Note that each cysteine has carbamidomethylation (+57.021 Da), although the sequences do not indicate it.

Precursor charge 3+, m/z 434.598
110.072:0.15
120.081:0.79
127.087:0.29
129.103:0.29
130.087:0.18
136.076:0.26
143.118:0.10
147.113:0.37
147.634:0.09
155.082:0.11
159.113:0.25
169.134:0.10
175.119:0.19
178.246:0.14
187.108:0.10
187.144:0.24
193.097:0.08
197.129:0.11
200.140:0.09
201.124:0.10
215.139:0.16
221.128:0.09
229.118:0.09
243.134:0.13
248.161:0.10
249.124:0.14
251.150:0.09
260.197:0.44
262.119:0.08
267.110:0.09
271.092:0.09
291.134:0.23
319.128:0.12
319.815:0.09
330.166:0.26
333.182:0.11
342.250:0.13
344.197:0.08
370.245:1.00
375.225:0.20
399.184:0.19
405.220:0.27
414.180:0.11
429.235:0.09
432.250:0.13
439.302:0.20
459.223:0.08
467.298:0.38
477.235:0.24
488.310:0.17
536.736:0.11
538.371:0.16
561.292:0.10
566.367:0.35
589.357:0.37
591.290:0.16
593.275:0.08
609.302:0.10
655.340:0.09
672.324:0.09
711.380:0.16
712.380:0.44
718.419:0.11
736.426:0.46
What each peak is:
- b4, 370.245
- b3-H2O++, 120.081
- y6, 736.426
- y2, 260.197
- b5, 467.298
- y5, 589.357
- y1, 147.113
- b6, 566.367
- y1-H2O, 129.103
- TID internal, 330.166
- FTID internal, 477.235
- a5, 439.302
- y3, 375.225
- y1-NH3, 130.087
- y4, 488.310
- a6, 538.371
- a4, 342.250
- y6-H2O, 718.419
- b2, 200.140
- PVF internal, 344.197
Leading candidate: KAGIPVFTIDIK, confident, 99%
Chemical formula: C62H104N14O16 | Theoretical neutral mass: 1300.7755 Da | Order not shown by the fragments: K1-A2, G3-I4

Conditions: The specimen is from Moorella thermoacetica ATCC 39073. Conditions of this sample: strain: ATCC 39073. The peptides result from digestion with trypsin. Data were collected with HCD fragmentation on Orbitrap Fusion Lumos.